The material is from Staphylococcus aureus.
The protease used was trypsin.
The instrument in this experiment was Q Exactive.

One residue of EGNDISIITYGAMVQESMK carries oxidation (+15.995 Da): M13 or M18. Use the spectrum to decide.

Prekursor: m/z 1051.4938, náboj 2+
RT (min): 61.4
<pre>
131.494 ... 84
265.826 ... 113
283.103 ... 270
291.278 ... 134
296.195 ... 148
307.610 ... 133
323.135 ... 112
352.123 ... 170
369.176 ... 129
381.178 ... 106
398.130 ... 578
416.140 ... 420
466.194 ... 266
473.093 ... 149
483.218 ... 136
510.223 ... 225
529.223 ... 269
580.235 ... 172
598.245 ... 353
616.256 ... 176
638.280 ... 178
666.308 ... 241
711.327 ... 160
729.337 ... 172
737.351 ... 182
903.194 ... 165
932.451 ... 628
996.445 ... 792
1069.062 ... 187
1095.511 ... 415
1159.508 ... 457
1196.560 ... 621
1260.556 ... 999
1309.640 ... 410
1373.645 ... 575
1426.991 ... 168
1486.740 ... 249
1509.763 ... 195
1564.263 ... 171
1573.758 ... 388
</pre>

Site: M18. Peptide: EGNDISIITYGAMVQESM(+15.99)K. On the basis of y4 at 510.223, y5 at 638.280 and y6 at 737.351, the site that fits is M18, not M13.

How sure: 0.99
Annotated peaks:
- b3-H2O, 283.103
- y3, 381.178
- b4-H2O, 398.130
- b4, 416.140
- y4, 510.223
- b5, 529.223
- b6-H2O, 598.245
- b6, 616.256
- y5, 638.280
- b7-H2O, 711.327
- b7, 729.337
- y6, 737.351
- y9-CH4SO, 932.451
- y9, 996.445
- y10-CH4SO, 1095.511
- y10, 1159.508
- y11-CH4SO, 1196.560
- y11, 1260.556
- y12-CH4SO, 1309.640
- y12, 1373.645
- y14-CH4SO, 1509.763
- y14, 1573.758